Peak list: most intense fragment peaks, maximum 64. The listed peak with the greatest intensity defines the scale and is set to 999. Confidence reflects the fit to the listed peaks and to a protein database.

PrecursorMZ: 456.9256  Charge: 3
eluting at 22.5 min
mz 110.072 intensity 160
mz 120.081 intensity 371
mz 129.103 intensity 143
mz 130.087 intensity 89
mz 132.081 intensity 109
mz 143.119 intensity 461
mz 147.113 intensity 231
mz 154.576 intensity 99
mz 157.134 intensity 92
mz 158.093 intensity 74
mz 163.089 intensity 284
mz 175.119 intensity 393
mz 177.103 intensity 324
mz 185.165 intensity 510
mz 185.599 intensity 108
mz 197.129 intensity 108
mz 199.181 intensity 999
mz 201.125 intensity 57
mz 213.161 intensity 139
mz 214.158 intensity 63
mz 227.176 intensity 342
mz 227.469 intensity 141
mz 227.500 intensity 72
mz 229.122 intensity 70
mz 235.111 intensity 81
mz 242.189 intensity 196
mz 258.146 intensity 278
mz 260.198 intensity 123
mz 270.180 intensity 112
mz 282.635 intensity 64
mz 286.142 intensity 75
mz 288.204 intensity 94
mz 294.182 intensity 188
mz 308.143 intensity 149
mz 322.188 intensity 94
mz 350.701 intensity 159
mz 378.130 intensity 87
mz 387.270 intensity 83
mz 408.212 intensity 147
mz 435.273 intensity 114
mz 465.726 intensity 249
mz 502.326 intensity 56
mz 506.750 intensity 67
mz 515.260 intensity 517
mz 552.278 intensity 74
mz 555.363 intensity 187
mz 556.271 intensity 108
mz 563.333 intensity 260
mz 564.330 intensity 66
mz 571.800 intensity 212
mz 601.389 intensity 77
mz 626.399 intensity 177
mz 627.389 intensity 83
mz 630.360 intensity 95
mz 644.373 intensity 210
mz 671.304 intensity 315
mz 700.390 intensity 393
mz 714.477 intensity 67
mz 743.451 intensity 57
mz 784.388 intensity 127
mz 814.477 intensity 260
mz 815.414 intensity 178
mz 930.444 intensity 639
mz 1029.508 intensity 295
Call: IIIVDDHQLFR (99%)
Formula: C63H101N17O17; Precursor error: -0.8 ppm; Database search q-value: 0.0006; Neutral mass: 1367.755 Da; Order not fixed by the main ion series: none
Fragment annotation: 175.119 [y1] | 322.188 [y2] | 435.273 [y3] | 563.333 [y4] | 700.390 [y5] | 350.701 [y5²⁺] | 815.414 [y6] | 408.212 [y6²⁺] | 930.444 [y7] | 465.726 [y7²⁺] | 1029.508 [y8] | 515.260 [y8²⁺] | 571.800 [y9²⁺] | 227.176 [b2] | 158.093 [y1-NH3] | 506.750 [y8-NH3²⁺] | 199.181 [a2] | 185.165 [internal-IV-CO] | 213.161 [internal-IV] | 110.072 [imm(H)] | 120.081 [imm(F)]

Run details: Cleavage enzyme: trypsin. The instrument in this experiment was Q Exactive HF; ions were fragmented by HCD.